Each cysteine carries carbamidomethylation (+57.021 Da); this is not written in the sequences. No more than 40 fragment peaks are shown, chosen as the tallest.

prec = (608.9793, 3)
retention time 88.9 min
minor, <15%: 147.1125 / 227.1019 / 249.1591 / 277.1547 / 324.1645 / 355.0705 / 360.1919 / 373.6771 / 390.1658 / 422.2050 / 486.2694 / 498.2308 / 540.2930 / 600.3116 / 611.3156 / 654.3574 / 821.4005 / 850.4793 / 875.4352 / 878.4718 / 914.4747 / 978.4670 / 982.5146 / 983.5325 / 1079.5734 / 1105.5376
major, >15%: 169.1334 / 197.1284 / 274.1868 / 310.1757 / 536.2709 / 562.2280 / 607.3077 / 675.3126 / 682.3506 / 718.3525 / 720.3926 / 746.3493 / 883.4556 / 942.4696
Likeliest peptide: M[Oxidation]REEIAPVYLAPEYK, 99%
Modified residues: oxidation on M1
Theoretical neutral mass: 1823.9128 Da
Error: +1.8 ppm
Share of listed intensity explained: 88%
Backbone bonds with an ion: 10 of 14
Species: Bdellovibrio bacteriovorus
Observed mass: 1823.916 Da
Stretches of unproven order: M1-E4, P12-E13
Peak labels:
147.1125	y1
169.1334	int. PV-CO
197.1284	int. PV
227.1019	int. PE
249.1591	int. YL-CO
277.1547	int. YL
310.1757	y2
360.1919	int. PVY
373.6771	b6^2
390.1658	int. PEY
422.2050	b7^2
498.2308	b4-CH4SO
536.2709	y4
540.2930	y9^2
562.2280	b4
607.3077	y5
611.3156	b5-CH4SO
675.3126	b5
682.3506	b6-CH4SO
718.3525	a6
720.3926	y6
746.3493	b6
878.4718	b8-CH4SO
883.4556	y7
914.4747	a8
942.4696	b8
982.5146	y8
1079.5734	y9
1105.5376	b9

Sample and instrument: Conditions of this sample: organism: Bdellovibrio bacteriovorus; material: cells; extract: whole cell extract; method: Q Exactive, HCD, 120 min gradient. Cleaved with trypsin. These are HCD spectra.